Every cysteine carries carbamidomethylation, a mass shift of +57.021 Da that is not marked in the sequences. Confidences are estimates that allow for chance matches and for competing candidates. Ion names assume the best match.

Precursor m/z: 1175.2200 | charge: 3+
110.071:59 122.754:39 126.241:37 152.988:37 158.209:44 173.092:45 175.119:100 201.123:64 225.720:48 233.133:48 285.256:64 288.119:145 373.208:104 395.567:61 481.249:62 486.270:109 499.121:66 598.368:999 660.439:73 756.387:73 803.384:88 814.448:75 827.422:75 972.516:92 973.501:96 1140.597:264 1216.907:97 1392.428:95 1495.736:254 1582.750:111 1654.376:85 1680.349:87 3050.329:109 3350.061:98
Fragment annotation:
110.071 → Imm-H
173.092 → b_2
175.119 → y_1
201.123 → int IS
288.119 → b_3
598.368 → y_5
814.448 → y_7
972.516 → y_9
973.501 → y_18++
1140.597 → y_11
1495.736 → y_14
Rank 1: TADISQMLVCTADGDIHLSPEEPAASTDPNIVR - strong, 90%
Matched intensity: 56%
Bonds covered: 9 of 32
Source protein: Transcription initiation factor TFIID subunit 7-like (TAF7L, Q5H9L4)
Taxon: Homo sapiens
Precursor neutral mass: 3522.638 Da

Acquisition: Species of origin: Homo sapiens. The enzyme used for digestion was trypsin. The technique used to fragment the peptides was HCD.